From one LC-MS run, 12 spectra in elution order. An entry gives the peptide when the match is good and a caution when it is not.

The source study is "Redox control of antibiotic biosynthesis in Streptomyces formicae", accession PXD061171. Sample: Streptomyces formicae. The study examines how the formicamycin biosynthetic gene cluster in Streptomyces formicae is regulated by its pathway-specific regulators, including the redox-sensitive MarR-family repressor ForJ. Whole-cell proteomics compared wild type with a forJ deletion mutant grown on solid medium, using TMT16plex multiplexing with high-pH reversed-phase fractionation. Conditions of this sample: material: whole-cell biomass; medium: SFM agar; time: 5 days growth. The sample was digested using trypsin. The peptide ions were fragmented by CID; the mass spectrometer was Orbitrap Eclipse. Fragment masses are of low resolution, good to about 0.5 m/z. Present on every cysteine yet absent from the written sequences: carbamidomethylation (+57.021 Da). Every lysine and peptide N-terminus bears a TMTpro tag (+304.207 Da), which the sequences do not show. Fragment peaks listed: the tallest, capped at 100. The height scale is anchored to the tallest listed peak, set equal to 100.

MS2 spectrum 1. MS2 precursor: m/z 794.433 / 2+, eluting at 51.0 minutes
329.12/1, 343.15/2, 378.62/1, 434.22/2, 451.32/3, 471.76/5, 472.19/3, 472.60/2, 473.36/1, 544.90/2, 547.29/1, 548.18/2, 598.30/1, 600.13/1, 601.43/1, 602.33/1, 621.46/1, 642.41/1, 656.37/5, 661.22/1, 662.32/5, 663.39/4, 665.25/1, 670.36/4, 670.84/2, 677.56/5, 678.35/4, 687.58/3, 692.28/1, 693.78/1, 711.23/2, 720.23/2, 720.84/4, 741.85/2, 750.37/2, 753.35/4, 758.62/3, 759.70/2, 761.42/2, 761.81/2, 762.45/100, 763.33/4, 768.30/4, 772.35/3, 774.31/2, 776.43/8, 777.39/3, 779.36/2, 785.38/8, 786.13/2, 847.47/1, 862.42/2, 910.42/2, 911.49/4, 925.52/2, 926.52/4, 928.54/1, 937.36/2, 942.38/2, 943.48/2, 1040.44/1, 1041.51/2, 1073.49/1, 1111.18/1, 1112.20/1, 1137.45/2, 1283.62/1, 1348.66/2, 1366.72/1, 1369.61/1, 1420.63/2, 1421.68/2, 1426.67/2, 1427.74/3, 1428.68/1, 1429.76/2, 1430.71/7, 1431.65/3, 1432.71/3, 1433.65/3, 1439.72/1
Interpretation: ELDM(ox)TPEK at M+1
Estimated confidence: low
Measured neutral mass: 1586.851 Da (M+1 peak)
Fragment annotation: 451.32 y1, 662.32 b3, 677.56 y3, 761.42 y4-NH3, 910.42 b5, 925.52 y5

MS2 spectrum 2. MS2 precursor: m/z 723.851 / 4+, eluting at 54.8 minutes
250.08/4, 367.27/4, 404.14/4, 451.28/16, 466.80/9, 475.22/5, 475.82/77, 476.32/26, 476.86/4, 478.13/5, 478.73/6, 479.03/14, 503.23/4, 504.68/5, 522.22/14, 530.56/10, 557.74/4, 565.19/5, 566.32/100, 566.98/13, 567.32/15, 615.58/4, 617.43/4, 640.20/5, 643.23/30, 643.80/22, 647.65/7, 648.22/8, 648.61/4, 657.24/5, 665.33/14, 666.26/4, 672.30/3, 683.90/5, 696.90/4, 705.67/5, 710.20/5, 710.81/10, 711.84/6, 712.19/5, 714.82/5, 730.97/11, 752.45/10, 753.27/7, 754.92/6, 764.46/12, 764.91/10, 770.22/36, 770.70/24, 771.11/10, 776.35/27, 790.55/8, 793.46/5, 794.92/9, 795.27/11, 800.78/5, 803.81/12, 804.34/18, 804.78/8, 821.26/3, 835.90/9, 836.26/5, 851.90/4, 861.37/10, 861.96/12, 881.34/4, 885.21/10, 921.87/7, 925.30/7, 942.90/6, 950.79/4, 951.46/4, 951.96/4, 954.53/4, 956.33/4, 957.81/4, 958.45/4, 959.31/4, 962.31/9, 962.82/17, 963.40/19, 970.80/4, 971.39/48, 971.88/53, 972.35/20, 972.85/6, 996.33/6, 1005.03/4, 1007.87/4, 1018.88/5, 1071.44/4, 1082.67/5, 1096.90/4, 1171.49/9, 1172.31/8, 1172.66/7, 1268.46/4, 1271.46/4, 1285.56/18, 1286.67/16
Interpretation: CEQYASQNPGCAN(deam)GVPTSVDK at M+1
Estimated confidence: low
Next best: CEQYASQN(deam)PGCANGVPTSVDK at M+1 (very low)
Protein: Amine oxidase (KY5_6313, A0A291QHY4)
Protein's organism: Streptomyces formicae
Measured neutral mass: 2891.375 Da (M+1 peak)
Fragment annotation, taking the likeliest candidate: 451.28 y1, 475.82 y6++, 566.32 y2, 665.33 y3, 666.26 y3 iso1, 752.45 y4, 794.92 y13-H2O++, 804.34 y13++, 835.90 b12++, 861.37 y14++, 885.21 b4, 956.33 b5, 971.88 b15++, 1171.49 b7, 1172.31 b7 iso1, 1285.56 b8, 1286.67 b8 iso1

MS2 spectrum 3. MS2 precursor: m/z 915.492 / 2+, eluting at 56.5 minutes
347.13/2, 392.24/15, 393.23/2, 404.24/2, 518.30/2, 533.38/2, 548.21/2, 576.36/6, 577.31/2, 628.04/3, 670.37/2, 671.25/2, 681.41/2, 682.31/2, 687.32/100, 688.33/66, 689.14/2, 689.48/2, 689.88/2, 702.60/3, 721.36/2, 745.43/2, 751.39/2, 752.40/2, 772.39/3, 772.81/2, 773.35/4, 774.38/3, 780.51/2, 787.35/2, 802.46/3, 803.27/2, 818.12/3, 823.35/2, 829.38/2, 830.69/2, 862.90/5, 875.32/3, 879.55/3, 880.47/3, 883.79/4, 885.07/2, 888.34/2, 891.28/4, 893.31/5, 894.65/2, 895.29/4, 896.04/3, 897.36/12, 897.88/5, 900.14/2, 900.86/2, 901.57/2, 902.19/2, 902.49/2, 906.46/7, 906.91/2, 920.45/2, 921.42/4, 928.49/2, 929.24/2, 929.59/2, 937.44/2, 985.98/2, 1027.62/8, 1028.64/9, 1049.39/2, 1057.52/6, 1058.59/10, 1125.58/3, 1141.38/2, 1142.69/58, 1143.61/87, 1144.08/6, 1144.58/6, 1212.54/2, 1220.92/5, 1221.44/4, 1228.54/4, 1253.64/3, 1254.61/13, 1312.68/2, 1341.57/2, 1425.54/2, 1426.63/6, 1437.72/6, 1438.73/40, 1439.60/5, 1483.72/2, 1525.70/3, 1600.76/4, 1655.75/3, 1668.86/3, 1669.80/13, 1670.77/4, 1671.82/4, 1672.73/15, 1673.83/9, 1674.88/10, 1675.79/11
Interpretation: SPSPVGVVDPNETAR at M+1
Estimated confidence: medium
Next best: SPSPVGVVDPN(deam)ETAR (very low)
Deamidation and a 13C precursor both add about 1 Da.
Protein: Putative nudix hydrolase YeaB (KY5_4341, A0A291QCC5)
Protein's organism: Streptomyces formicae
Measured neutral mass: 1828.969 Da (M+1 peak)
Fragment annotation, taking the likeliest candidate: 392.24 b1, 393.23 b1 iso1, 576.36 b3, 577.31 b3 iso1, 687.32 y6, 772.39 b5, 802.46 y7, 829.38 b6, 901.57 y8, 928.49 b7, 1027.62 b8, 1057.52 y10, 1142.69 b9, 1253.64 y12, 1437.72 y14

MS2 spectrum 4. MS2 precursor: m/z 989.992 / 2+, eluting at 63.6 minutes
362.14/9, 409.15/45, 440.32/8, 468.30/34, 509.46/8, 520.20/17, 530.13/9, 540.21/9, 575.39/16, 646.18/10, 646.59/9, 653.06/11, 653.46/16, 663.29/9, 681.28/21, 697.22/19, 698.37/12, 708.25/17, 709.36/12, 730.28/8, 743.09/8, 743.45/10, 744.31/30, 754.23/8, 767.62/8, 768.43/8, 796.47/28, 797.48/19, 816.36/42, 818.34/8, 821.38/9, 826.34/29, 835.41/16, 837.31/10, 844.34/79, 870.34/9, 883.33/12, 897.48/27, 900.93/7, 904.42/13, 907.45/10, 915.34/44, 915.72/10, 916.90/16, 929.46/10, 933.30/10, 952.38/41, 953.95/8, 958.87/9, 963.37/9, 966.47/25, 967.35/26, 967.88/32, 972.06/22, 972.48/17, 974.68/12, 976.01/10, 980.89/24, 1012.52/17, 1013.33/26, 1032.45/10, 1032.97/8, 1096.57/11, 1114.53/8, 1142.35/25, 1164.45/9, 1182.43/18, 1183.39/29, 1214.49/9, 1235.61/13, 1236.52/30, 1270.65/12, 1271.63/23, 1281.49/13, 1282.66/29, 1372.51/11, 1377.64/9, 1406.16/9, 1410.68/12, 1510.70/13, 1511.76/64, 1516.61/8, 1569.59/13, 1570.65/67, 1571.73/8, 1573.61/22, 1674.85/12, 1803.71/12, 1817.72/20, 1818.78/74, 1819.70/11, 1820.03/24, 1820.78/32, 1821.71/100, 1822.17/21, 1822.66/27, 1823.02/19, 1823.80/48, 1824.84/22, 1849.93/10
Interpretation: YTQVSEEEALDYAR at M+1
Estimated confidence: fairly high
Elemental formula: C80[13C]7H133N19[15N]2O31
Calculated monoisotopic mass: 1976.9652 Da
Explained intensity: 15%
Protein: Pantothenate kinase (coaA, A0A291QDS0)
Protein's organism: Streptomyces formicae
Measured neutral mass: 1977.969 Da (M+1 peak)
Residues whose order the peaks leave open: T2-Q3, A9-D11, Y12-A13
Fragment annotation: 409.15 y3, 440.32 a1, 468.30 b1, 697.22 b3, 708.25 y6, 796.47 b4, 837.31 y7, 883.33 b5, 966.47 y8, 1012.52 b6, 1182.43 y10, 1270.65 b8, 1281.49 y11, 1510.70 y13, 1569.59 b11, 1803.71 b13

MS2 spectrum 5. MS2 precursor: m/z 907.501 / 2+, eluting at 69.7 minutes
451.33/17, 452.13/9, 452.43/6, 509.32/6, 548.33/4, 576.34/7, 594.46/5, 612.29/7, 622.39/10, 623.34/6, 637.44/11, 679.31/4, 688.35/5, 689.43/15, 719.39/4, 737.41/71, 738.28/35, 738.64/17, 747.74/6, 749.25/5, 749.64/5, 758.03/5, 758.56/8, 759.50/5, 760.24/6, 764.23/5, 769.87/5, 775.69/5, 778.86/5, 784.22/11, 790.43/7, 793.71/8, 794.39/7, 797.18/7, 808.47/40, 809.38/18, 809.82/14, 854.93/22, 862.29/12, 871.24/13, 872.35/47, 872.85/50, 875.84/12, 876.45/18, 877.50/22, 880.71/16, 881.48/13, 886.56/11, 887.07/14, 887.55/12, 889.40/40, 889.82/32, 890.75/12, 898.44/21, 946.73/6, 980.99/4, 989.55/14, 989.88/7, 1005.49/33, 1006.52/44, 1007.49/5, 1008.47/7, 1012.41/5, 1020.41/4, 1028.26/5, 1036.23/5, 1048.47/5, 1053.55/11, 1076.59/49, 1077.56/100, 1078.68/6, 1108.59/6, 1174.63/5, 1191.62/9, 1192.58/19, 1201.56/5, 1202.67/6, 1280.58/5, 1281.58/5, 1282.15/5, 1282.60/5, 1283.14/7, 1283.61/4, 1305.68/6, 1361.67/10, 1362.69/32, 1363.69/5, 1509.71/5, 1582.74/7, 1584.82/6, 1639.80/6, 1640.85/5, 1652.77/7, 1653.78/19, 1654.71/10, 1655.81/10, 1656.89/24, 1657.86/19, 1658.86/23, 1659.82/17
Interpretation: FGLDAPPAQGPSPVR at M+1
Estimated confidence: low
Next best: FGLDAPPAQ(deam)GPSPVR (very low)
Deamidation and a 13C precursor both add about 1 Da.
Measured neutral mass: 1812.987 Da (M+1 peak)
Fragment annotation, taking the likeliest candidate: 509.32 b2, 612.29 y6, 622.39 b3, 719.39 b4-H2O, 737.41 b4, 738.28 b4 iso1, 790.43 b5-H2O, 794.39 y8-NH3, 808.47 b5, 809.38 b5 iso1, 877.50 a6, 887.55 b6-H2O, 1005.49 y10, 1076.59 y11, 1174.63 y12-NH3, 1191.62 y12, 1201.56 b9, 1361.67 y14

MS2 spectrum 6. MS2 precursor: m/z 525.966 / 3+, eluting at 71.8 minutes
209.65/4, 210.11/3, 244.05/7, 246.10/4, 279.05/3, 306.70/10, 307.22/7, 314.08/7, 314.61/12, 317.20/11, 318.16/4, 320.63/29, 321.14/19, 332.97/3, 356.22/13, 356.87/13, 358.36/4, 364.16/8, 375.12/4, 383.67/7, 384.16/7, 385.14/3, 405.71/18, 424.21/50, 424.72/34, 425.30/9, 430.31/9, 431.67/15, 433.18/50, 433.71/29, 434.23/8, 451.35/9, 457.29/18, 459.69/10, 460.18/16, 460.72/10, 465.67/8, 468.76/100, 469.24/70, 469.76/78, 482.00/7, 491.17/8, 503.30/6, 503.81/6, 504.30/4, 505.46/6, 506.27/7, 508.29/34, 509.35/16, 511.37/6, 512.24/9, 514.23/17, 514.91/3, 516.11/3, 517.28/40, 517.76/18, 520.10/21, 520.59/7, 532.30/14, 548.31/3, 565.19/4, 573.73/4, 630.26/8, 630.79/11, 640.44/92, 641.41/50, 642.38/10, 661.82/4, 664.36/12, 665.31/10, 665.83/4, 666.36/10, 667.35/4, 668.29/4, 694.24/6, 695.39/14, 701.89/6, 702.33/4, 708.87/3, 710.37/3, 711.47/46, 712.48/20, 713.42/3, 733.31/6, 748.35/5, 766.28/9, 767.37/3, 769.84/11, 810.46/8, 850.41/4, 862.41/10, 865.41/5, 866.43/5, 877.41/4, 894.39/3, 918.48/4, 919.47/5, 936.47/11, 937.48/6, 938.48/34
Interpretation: CAETVAPLLAAR
Estimated confidence: high
Elemental formula: C62[13C]7H119N17[15N]2O20S
Calculated monoisotopic mass: 1574.8775 Da
Explained intensity: 39%
Protein: Phosphatase (KY5_1499c, A0A291Q4U6)
Protein's organism: Streptomyces formicae
Measured neutral mass: 1574.876 Da
Residues whose order the peaks leave open: C1-T4, A11-R12
Fragment annotation: 246.10 y2, 317.20 y3, 320.63 y6++, 356.22 y7++, 405.71 y8++, 430.31 y4, 468.76 b6++, 508.29 a2, 517.28 b7++, 520.10 parent-H2O+++, 630.79 b9++, 640.44 y6, 641.41 y6 iso1, 666.36 b10++, 711.47 y7, 712.48 y7 iso1, 766.28 b4, 767.37 b4 iso1, 810.46 y8, 865.41 b5, 936.47 b6, 937.48 b6 iso1

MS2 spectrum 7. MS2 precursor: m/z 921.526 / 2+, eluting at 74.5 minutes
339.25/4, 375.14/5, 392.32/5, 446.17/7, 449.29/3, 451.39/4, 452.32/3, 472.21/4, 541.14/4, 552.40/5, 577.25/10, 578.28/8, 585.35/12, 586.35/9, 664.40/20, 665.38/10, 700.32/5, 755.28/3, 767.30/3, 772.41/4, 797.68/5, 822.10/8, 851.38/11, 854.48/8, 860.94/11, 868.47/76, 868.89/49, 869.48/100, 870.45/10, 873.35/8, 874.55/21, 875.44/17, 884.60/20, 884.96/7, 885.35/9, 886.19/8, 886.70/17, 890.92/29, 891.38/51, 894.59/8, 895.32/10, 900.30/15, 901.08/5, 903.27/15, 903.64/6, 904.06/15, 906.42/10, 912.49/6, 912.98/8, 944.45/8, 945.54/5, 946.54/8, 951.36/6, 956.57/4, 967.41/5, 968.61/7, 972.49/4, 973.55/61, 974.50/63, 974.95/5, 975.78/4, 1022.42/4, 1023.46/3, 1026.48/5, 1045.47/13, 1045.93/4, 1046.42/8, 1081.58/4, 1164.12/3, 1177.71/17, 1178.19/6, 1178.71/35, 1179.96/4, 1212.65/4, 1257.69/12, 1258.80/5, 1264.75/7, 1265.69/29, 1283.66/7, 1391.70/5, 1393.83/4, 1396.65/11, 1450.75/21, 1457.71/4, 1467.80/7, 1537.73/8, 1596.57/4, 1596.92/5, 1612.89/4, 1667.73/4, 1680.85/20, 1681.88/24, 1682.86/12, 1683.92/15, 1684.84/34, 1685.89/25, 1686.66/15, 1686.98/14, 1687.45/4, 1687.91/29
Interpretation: SGQ(deam)SPLVPGELSPIR
Estimated confidence: fairly high
Elemental formula: C75[13C]7H137N19[15N]2O26
Calculated monoisotopic mass: 1841.0219 Da
Explained intensity: 23%
Protein: Methionine aminopeptidase (map, A0A291Q769)
Protein's organism: Streptomyces formicae
Measured neutral mass: 1841.037 Da
Residues whose order the peaks leave open: P5-L6, P8-E10, P13-R15
Fragment annotation: 392.32 b1, 449.29 b2, 472.21 y4, 578.28 b3, 585.35 y5, 851.38 y8-NH3, 868.47 y8, 875.44 b6, 912.49 parent-H2O++, 946.54 a7, 956.57 b7-H2O, 974.50 b7, 1177.71 y11, 1257.69 b10, 1258.80 b10 iso1, 1264.75 y12, 1393.83 y13, 1450.75 y14, 1457.71 b12, 1537.73 b13-NH3

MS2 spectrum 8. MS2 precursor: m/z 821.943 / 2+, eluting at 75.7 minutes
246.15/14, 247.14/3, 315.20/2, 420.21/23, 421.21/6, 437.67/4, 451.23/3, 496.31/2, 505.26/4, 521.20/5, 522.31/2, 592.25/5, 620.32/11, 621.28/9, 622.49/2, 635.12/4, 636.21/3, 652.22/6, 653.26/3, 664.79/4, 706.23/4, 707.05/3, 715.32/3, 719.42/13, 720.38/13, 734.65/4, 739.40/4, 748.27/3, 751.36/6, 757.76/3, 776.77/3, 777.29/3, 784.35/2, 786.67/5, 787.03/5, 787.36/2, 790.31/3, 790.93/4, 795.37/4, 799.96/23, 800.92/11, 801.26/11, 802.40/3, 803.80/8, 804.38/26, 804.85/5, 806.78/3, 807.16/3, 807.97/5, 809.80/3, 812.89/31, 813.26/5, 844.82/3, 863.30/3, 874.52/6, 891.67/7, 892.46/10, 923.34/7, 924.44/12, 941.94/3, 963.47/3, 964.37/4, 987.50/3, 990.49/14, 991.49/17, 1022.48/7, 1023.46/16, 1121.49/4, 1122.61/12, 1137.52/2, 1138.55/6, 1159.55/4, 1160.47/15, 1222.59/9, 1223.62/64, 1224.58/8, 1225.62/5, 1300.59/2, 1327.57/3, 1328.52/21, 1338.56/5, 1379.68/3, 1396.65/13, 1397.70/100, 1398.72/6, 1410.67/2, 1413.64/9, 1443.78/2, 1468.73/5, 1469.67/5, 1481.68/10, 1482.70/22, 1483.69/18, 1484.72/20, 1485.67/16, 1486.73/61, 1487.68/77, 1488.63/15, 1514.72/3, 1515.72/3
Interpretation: DTVVTAVFSGDAR at M+1
Estimated confidence: high
Elemental formula: C65[13C]7H117N17[15N]2O24
Calculated monoisotopic mass: 1640.8694 Da
Explained intensity: 21%
Protein: Ig-like domain repeat protein (KY5_3740, A0A291QB17)
Protein's organism: Streptomyces formicae
Measured neutral mass: 1641.871 Da (M+1 peak)
Residues whose order the peaks leave open: T5-A6, S9-D11, A12-R13
Fragment annotation: 246.15 y2, 420.21 b1, 421.21 b1 iso1, 505.26 y5, 521.20 b2, 522.31 b2 iso1, 592.25 a3, 620.32 b3, 652.22 y6, 653.26 y6 iso1, 719.42 b4, 751.36 y7, 804.38 y8-H2O, 812.89 parent-H2O++, 923.34 y9, 990.49 b7, 1022.48 y10, 1121.49 y11, 1137.52 b8, 1222.59 y12, 1396.65 b11

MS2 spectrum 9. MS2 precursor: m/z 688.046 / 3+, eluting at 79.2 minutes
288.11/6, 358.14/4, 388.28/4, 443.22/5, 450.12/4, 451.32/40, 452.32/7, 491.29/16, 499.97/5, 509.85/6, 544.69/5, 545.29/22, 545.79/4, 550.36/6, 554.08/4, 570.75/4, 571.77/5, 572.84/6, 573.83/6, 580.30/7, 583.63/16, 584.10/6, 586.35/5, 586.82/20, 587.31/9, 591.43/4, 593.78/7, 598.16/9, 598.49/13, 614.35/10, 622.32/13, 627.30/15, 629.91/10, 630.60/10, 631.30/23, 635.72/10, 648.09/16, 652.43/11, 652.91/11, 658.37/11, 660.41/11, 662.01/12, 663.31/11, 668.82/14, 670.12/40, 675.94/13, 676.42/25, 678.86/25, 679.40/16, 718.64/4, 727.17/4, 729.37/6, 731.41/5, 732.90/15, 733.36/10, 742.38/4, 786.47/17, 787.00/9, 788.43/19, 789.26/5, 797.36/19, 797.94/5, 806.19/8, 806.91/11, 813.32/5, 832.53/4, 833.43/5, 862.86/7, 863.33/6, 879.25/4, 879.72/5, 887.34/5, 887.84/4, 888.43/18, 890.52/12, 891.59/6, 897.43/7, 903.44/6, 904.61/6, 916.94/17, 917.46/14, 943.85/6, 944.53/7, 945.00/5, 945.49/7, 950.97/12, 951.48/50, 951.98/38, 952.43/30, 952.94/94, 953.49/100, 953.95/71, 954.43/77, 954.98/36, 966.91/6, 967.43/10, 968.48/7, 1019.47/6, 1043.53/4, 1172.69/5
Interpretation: ADRPWIEYEFK
Estimated confidence: low
Measured neutral mass: 2061.116 Da
Fragment annotation: 451.32 y1, 452.32 y1 iso1, 491.29 b2, 586.82 b7++, 598.49 y2, 668.82 b8++, 732.90 b9++, 786.47 y9++, 797.36 b10-H2O++, 890.52 y4, 891.59 y4 iso1, 1019.47 y5, 1043.53 b6, 1172.69 b7

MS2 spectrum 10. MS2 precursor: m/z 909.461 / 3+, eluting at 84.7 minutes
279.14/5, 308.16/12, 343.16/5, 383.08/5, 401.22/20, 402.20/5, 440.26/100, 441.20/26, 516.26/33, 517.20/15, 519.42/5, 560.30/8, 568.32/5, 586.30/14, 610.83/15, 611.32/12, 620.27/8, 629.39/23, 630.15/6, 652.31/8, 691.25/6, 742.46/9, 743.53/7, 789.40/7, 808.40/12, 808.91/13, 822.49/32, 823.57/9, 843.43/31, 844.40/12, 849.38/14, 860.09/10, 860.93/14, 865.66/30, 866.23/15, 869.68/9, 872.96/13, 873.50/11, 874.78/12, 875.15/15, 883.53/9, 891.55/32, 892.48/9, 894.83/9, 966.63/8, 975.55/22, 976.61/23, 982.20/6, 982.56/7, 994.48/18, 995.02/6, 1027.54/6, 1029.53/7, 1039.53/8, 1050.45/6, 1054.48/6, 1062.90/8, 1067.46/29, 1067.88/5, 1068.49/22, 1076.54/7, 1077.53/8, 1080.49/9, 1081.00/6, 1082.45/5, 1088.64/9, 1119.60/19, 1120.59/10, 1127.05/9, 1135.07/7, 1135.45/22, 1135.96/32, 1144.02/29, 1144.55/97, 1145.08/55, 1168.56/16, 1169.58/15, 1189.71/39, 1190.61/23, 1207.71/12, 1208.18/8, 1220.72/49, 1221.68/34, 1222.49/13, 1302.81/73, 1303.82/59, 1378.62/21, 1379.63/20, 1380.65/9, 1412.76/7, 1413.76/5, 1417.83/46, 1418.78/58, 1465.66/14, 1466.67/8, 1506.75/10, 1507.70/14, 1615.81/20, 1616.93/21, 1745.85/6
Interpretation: DVTAMSPLTPQDLAN(deam)QNGQPPLGG
Estimated confidence: low
Next best: DVTAMSPLTPQDLANQN(deam)GQPPLGG (very low)
Measured neutral mass: 2725.361 Da
Fragment annotation, taking the likeliest candidate: 343.16 y4, 440.26 y5, 441.20 y5 iso1, 519.42 b2, 568.32 y6, 620.27 b3, 691.25 b4, 822.49 b5, 823.57 b5 iso1, 849.38 y9-H2O, 872.96 b14++, 891.55 b6-H2O, 892.48 b6-H2O iso1, 982.56 y10, 994.48 b16++, 1080.49 b18++, 1119.60 b8, 1120.59 b8 iso1, 1135.07 b19-H2O++, 1144.55 b19++, 1220.72 b9, 1221.68 b9 iso1, 1417.83 a11, 1506.75 y15

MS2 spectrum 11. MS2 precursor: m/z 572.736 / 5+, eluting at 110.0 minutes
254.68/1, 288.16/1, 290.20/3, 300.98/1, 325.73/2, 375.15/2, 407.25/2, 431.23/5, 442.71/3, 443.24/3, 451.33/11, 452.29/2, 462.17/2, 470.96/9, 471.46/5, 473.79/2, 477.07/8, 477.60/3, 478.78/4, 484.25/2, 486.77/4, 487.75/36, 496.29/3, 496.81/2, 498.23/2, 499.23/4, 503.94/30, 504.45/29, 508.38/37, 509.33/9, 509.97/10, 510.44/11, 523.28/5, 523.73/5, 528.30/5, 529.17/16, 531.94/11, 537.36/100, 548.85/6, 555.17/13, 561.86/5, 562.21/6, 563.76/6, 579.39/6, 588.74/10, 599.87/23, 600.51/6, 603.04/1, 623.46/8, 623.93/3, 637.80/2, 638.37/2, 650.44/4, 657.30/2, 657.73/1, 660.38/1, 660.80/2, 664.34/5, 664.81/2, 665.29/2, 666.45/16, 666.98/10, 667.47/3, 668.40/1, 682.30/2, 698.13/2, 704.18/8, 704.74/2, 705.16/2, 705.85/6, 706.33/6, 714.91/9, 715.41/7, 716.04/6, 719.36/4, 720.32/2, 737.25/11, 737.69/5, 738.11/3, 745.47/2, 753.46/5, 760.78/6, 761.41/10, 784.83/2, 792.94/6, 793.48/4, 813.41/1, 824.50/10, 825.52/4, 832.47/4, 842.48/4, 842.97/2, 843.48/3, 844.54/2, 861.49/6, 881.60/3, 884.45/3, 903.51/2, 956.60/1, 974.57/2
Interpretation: RSPDVPIEETVGVLAELVAAGK at M+1
Estimated confidence: high
Elemental formula: C115[13C]14H218N28[15N]4O39
Calculated monoisotopic mass: 2857.6410 Da
Explained intensity: 20%
Protein: Aldo-keto reductase (KY5_2459c, A0A291Q7M1)
Protein's organism: Streptomyces formicae
Measured neutral mass: 2858.644 Da (M+1 peak)
Residues whose order the peaks leave open: R1-E8, E9-T10, G12-V13, A15-V18
Fragment annotation: 451.33 y1, 452.29 y1 iso1, 508.38 y2, 509.33 y2 iso1, 531.94 y8++, 579.39 y3, 588.74 y9++, 599.87 b8++, 650.44 y4, 666.45 y11++, 714.91 b10++

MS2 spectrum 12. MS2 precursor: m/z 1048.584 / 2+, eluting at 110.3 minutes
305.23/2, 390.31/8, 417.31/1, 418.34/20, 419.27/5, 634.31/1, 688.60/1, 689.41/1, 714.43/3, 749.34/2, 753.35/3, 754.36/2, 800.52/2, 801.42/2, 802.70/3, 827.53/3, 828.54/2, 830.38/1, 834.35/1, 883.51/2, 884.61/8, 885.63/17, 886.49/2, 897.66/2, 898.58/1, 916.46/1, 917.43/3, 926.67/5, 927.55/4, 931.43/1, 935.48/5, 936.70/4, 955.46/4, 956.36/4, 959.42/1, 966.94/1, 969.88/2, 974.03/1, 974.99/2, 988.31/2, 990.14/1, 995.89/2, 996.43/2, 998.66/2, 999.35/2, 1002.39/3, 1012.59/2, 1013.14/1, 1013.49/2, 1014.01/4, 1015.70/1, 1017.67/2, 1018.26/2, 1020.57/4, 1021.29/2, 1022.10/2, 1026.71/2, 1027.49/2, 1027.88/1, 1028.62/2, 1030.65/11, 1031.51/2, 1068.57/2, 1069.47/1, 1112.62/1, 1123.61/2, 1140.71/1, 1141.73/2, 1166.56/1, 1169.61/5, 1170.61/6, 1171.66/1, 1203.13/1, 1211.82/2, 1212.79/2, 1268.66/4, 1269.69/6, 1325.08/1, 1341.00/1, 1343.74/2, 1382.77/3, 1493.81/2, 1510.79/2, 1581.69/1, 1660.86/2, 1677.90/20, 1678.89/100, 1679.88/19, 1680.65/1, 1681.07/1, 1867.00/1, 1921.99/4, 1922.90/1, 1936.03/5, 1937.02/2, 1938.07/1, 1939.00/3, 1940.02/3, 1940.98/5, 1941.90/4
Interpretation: IPAQLVTLAMGFTGTDR at M+1
Estimated confidence: fairly high
Elemental formula: C87[13C]7H156N22[15N]2O27S
Calculated monoisotopic mass: 2094.1468 Da
Explained intensity: 22%
Protein: Glutamate synthase [NADPH] small chain (KY5_2000c, A0A291Q648)
Protein's organism: Streptomyces formicae
Measured neutral mass: 2095.153 Da (M+1 peak)
Residues whose order the peaks leave open: P2-Q4, G11-R17
Fragment annotation: 390.31 a1, 418.34 b1, 419.27 b1 iso1, 714.43 b4, 753.35 y7, 754.36 y7 iso1, 827.53 b5, 926.67 b6, 955.46 y9, 1068.57 y10, 1069.47 y10 iso1, 1169.61 y11, 1211.82 b9, 1268.66 y12, 1382.77 b11-NH3, 1677.90 y16